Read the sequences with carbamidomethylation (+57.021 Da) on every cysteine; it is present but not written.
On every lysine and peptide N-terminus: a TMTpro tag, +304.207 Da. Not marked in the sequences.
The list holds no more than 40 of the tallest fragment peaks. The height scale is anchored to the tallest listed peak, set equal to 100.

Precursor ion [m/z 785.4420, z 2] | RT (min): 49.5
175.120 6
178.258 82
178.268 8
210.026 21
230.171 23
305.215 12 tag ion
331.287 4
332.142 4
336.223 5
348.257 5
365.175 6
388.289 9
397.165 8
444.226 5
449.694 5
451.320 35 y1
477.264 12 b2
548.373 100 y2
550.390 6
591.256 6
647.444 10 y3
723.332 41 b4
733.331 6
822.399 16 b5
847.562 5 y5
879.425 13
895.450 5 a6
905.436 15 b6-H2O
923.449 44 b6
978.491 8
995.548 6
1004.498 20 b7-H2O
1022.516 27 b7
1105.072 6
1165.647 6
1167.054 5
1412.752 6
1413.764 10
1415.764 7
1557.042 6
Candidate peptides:
#1 GDMDVTVPK - 99%
Formula: C56[13C]14H118N12[15N]4O21S
Theoretical neutral mass: 1568.8729 Da
Error: -2.2 ppm
Cleavages seen: 6 of 8
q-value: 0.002
Protein match: AHNAK nucleoprotein (Ahnak, E9Q616)
Organism: Mus musculus
Precursor neutral mass: 1568.869 Da

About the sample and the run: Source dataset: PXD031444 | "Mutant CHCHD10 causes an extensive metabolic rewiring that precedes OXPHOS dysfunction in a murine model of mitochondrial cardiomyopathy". In terms of species, the sample is from Mus musculus. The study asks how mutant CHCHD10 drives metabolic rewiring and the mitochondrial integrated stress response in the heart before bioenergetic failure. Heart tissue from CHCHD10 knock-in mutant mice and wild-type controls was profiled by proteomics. The protease used was trypsin. For these measurements the instrument was Orbitrap Fusion Lumos and fragmentation was done by HCD.